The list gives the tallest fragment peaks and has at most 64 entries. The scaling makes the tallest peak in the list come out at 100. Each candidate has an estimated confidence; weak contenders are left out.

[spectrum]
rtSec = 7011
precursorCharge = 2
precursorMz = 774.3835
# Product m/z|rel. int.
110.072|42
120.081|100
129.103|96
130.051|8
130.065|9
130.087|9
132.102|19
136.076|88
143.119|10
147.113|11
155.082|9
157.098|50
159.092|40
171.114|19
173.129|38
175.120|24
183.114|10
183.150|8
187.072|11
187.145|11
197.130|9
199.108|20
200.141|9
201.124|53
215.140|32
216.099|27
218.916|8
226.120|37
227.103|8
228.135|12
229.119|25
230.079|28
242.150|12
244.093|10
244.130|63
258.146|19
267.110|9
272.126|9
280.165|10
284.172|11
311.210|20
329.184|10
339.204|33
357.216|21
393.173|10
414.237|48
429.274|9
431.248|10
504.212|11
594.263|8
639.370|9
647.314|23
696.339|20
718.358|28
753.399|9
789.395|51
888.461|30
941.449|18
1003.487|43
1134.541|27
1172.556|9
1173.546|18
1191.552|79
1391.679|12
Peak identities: y1 +K 147.113, y2 +H 284.172, y3 +F 431.248, y5 +SE 647.314, y6 +A 718.358, y7 +A 789.395, y8 +V 888.461, y9 +D 1003.487, y10 +M 1134.541, y11 +G 1191.552, y13 +SI 1391.679, y13^2 696.339, b1 +[Carbamyl]-I 157.098, b2 +S 244.130, b3 +I 357.216, b4 +G 414.237, y1-17 130.087, y11-18 1173.546, b2-18 226.120, b3-18 339.204, a1 129.103, internal-IG-28 143.119, internal-IG 171.114, internal-SI-28 173.129, internal-SI-18 183.114, internal-SI 201.124, internal-VAA 242.150, internal-SIG 258.146, internal-VAAS 329.184, imm(H) 110.072, imm(F) 120.081
Possible peptides:
* [Carbamyl]-ISIGMDVAASEFHK (fairly confident, 90%)
PTMs: carbamylation on the N-terminus | Formula: C67H106N18O22S | Precursor error: +4.8 ppm | Intensity explained: 65% | Bond coverage: 12 of 13 | Protein's organism: Nematostella vectensis | Precursor neutral mass: 1546.752 Da

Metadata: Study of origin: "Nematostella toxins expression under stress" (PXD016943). Sample origin: Nematostella vectensis. Sample conditions: material: whole polyps (3 females pooled); strain: North Carolina population; treatment: control (20 °C, normal conditions). Cleaved with trypsin. Instrument and fragmentation method: Q Exactive, HCD.